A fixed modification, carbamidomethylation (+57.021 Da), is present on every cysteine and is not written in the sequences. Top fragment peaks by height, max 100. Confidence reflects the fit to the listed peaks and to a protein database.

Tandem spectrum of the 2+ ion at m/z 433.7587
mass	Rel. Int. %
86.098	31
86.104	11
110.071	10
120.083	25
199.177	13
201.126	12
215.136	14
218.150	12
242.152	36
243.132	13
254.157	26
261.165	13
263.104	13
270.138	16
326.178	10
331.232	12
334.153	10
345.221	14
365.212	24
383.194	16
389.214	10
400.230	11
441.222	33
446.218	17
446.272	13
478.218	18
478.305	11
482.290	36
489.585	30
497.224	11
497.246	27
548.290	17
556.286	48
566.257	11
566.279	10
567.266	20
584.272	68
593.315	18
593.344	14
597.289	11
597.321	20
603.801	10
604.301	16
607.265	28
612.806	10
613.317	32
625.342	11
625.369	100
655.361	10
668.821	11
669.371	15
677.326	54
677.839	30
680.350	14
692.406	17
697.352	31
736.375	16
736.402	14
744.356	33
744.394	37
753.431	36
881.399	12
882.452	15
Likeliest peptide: LQFLFAK
Confidence: 0.99
Other contenders: n/a
Modifications: none | Molecular formula: C44H67N9O9 | Bond coverage: 5 of 6 | Protein: Pogo transposable element with ZNF domain (POGZ, Q7Z3K3) | Taxon: Homo sapiens | Precursor neutral mass: 865.503 Da | Residues whose order the peaks leave open: A6-K7
Interpreted peaks: 86.098 (L/I immonium) | 120.083 (F immonium) | 201.126 (y2-NH3) | 218.150 (y2) | 242.152 (b2) | 365.212 (y3) | 389.214 (b3) | 478.305 (y4) | 625.369 (y5) | 736.402 (y6-NH3) | 753.431 (y6)

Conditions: The analysed material came from Homo sapiens. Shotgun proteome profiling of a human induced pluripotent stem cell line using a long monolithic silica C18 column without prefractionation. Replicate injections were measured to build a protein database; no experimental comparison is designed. The protease used was trypsin. MS used: TripleTOF 5600.